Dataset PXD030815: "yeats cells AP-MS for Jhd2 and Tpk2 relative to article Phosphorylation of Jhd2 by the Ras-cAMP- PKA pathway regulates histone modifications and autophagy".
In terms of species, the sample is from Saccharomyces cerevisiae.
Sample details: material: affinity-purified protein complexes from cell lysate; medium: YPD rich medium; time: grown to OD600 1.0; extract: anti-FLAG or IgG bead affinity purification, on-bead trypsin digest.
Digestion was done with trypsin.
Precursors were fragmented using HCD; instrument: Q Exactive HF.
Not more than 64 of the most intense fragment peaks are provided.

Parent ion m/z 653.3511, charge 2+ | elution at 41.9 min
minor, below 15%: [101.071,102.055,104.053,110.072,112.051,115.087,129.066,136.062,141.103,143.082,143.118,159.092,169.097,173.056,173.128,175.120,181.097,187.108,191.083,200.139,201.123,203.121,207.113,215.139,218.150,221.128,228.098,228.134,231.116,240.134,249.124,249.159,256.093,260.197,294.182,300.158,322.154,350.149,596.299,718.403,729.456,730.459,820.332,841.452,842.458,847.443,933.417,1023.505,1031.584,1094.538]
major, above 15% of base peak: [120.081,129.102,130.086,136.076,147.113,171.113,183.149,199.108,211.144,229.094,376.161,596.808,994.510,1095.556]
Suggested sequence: LPTFESEELIK (confidence 99%)
Chemical formula: C60H96N12O20 | Calculated mass: 1304.6864 Da | Intensity explained: 43% | Bonds covered: 8 of 10 | Protein match: Branched-chain-amino-acid aminotransferase, mitochondrial (BAT1, P38891) | Measured neutral mass: 1304.688 Da | Peptide ends: one end was not made by the enzyme
What each peak is: Imm-F 120.081; y1 147.113; y1-18 129.102; y10^2 596.808; y9 1095.556; a2 183.149; y8 994.510; b2 211.144; y1-17 130.086; y7 847.443; y6 718.403; b3-18 294.182; y2 260.197; Imm-E 102.055; b8 933.417